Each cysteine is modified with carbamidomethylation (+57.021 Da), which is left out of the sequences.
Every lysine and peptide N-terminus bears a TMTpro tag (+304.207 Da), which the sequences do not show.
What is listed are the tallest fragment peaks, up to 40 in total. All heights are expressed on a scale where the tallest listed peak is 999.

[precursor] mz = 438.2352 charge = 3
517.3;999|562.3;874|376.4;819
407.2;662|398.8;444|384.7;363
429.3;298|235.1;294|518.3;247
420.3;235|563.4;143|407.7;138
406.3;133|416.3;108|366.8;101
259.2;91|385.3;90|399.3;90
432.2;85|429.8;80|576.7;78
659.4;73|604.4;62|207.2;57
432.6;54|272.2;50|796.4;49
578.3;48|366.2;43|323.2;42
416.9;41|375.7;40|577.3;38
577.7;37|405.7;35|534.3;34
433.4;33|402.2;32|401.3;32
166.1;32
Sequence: QEPHPGTSR
Certainty: very strong, 99%
Chemical formula: C49[13C]7H90N16[15N]2O18 | Calculated mass: 1311.6856 Da | Precursor mass error: -1.4 ppm | Intensity explained: 56% | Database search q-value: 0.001 | Source protein: Ribonucleases P/MRP protein subunit POP1 (POP1, Q99575) | Residues: 47-55 | Taxon: Homo sapiens | Measured neutral mass: 1311.684 Da | Residues the ladder does not order: Q1-E2, G6-R9
Peaks accounted for:
517.3;999 [y5]|562.3;874 [b2]|376.4;819 [y7++]
407.2;662 [?]|398.8;444 [b4++]|384.7;363 [?]
429.3;298 [?]|235.1;294 [?]|518.3;247 [y5 iso1]
420.3;235 [y4]|563.4;143 [b2 iso1]|407.7;138 [?]
406.3;133 [?]|416.3;108 [?]|366.8;101 [?]
259.2;91 [y5++]|385.3;90 [?]|399.3;90 [?]
432.2;85 [?]|429.8;80 [?]|576.7;78 [?]
659.4;73 [b3]|604.4;62 [?]|207.2;57 [?]
432.6;54 [?]|272.2;50 [?]|796.4;49 [b4]
578.3;48 [?]|366.2;43 [?]|323.2;42 [?]
416.9;41 [?]|375.7;40 [?]|577.3;38 [?]
577.7;37 [?]|405.7;35 [?]|534.3;34 [a2]
433.4;33 [?]|402.2;32 [y4-H2O]|401.3;32 [?]
166.1;32 [?]

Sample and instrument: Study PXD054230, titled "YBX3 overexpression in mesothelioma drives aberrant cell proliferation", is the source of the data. The sample was sourced from Homo sapiens. Conditions of this sample: material: cultured cells; extract: OOPS interface (RNA-bound proteins); mixed conditions: mesothelioma patient-derived cell lines 7T, 8T, 13T and healthy primary control cells. The proteins were cleaved with trypsin. Instrument: Orbitrap Fusion Lumos; fragmentation: CID. Low-resolution MS/MS; allow 0.5 m/z on fragment masses.